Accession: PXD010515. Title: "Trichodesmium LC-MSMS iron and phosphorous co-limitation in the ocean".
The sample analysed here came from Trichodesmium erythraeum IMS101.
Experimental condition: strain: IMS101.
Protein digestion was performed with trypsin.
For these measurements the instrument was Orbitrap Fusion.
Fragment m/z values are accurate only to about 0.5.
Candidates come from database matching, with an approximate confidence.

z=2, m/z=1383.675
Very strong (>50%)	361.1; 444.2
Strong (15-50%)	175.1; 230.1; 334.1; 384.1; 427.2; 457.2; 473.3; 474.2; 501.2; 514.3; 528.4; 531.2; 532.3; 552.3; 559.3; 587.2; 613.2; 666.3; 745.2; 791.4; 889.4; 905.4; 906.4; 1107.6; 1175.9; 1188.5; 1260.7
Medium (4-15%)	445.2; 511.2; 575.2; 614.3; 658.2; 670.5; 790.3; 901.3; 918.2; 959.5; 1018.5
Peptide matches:
1. NDMLILASSGTGAM[+15.9949]EAGIINFLSPGDR (90%)
Calculated mass: 2765.3364 Da | Share of listed intensity explained: 56% | Protein's organism: Trichodesmium erythraeum | Residues the ladder does not order: N1-D2, L6-A16, G17-I18, F21-L22, P24-D26
Ion assignments:
y1 175.1
y4 444.2
y5 531.2
y7 791.4
y8 905.4
y9 1018.5
y11 1188.5
b2 230.1
b3 361.1
b4 474.2
b5 587.2
y4-NH3 427.2
y5-NH3 514.3
b4-NH3 457.2
a5 559.3
y4 13C 445.2
y8 13C 906.4